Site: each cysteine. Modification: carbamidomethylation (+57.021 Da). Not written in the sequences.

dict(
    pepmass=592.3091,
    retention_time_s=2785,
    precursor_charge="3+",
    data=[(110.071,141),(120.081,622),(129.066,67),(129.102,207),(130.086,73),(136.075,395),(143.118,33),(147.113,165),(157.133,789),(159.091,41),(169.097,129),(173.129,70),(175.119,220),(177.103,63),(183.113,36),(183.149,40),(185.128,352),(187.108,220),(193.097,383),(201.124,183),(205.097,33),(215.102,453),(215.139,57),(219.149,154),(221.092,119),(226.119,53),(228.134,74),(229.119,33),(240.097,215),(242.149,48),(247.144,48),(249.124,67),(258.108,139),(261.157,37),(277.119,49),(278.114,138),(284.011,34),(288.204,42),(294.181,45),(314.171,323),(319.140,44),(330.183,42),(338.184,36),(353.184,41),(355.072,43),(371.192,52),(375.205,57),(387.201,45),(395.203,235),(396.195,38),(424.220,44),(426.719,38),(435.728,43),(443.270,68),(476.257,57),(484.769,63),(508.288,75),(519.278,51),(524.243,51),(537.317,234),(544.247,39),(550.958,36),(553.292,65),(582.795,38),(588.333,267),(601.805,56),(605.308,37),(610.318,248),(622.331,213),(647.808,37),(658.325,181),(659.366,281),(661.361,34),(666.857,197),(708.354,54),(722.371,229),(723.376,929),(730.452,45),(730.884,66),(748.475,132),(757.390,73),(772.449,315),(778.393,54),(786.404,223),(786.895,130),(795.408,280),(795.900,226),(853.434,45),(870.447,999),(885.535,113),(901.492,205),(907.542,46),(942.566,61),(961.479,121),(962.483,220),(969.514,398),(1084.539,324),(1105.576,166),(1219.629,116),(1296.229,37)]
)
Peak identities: 147.113 [y1 +K], 375.205 [y3 +PM], 588.333 [y5 +GR], 659.366 [y6 +A], 330.183 [y6++], 772.449 [y7 +L], 901.492 [y8 +E], 1105.576 [y10 +GF], 553.292 [y10++], 1219.629 [y11 +N], 610.318 [y11++], 666.857 [y12++ +L], 795.900 [y14++ +EQ[Deamidated]], 185.128 [b2 +AL], 314.171 [b3 +E], 129.102 [y1-H2O], 130.086 [y1-NH3], 601.805 [y11-NH3++], 722.371 [y13-H2O++], 786.895 [y14-H2O++], 157.133 [a2], 242.149 [int. LAG], 319.140 [int. NGF], 371.192 [int. ELAG], 120.081 [F immonium]
Rank 1: ALEQ[Deamidated]LNGFELAGRPMK
Reliability: about even
Close rivals: ALEQLNGFELAGRPMK with an M+1 precursor (about even)
Protein's organism: Homo sapiens | Precursor neutral mass: 1773.905 Da

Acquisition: In terms of species, the sample is from Homo sapiens. The digestion used trypsin. Which fragmentation method? HCD.